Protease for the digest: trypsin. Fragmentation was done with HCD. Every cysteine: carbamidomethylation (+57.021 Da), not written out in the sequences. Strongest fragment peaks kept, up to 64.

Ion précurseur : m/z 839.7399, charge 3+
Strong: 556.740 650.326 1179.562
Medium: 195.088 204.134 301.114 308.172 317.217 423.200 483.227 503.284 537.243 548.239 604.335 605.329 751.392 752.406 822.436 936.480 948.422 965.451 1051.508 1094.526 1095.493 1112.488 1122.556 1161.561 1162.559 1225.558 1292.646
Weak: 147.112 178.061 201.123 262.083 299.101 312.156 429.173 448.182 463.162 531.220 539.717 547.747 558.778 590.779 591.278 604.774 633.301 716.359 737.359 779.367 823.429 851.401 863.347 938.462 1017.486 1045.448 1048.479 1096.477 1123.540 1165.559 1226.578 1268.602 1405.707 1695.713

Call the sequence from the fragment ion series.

Converting the precursor at m/z 839.7399 (3+) to neutral mass gives 2516.198 Da.

y series | from C-terminus | start H2O + H+ (19.018):
y1 147.112: +128.094 = K
y2 204.134: +57.022 = G
y3 317.217: +113.083 = L/I
y 503.284: +186.067 = maybe W, or A + D, or E + G; order not shown
y 604.335: +101.051 = T
y 751.392: +147.057 = F
y 822.436: +71.044 = A
y 936.480: +114.044 = N
y 1051.508: +115.028 = D
y 1122.556: +71.048 = A
y 1179.562: +57.006 = G
y 1292.646: +113.084 = L/I
Last y ion to whole peptide (MH+): 1224.56 = a gap of unknown composition

b ions in order from the N-terminus, measured from a proton (1.007):
b2 195.088: +194.081 = maybe G + H; order not shown
b3 308.172: +113.084 = L/I
b4 423.200: +115.028 = D
b5 537.243: +114.043 = N
b6 650.326: +113.083 = L/I
b7 737.359: +87.033 = S
b8 851.401: +114.042 = N
b9 965.451: +114.050 = N
b10 1112.488: +147.037 = M(+15.99)
b11 1225.558: +113.070 = L/I

Sequence with mass gaps: <gap 194.081>LDNLSNNM(ox)LLGADNAFT<gap 186.067>LGK. Mass does not tell L from I, so L stands for either.

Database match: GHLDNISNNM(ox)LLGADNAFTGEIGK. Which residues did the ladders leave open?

- GH: calculated 194.080, observed 194.081
- GE: calculated 186.064, observed 186.067
Calculated mass 2516.197 Da; observed 2516.198 Da.

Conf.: firm, 99%
Interpreted peaks:
| m/z | ion |
|---|---|
| 147.112 | y1 |
| 204.134 | y2 |
| 317.217 | y3 |
| 503.284 | y5 |
| 604.335 | y6 |
| 751.392 | y7 |
| 822.436 | y8 |
| 936.480 | y9 |
| 1051.508 | y10 |
| 1122.556 | y11 |
| 1179.562 | y12 |
| 1292.646 | y13 |
| 195.088 | b2 |
| 308.172 | b3 |
| 423.200 | b4 |
| 537.243 | b5 |
| 650.326 | b6 |
| 737.359 | b7 |
| 851.401 | b8 |
| 965.451 | b9 |
| 483.227 | b9²⁺ |
| 1112.488 | b10 |
| 556.740 | b10²⁺ |
| 1225.558 | b11 |
| 1161.561 | y12-H2O |
| 633.301 | b6-NH3 |
| 948.422 | b9-NH3 |
| 1048.479 | b10-CH4SO |
| 547.747 | b10-H2O²⁺ |
| 548.239 | b10-NH3²⁺ |
| 604.774 | b11-NH3²⁺ |
| 201.123 | int(IS) |
| 262.083 | int(NM(ox)) |
| 301.114 | int(ADN) |
| 448.182 | int(DNAF) |
| 463.162 | int(SNNM(ox)) |
| 1162.559 | y12-H2O M+1 |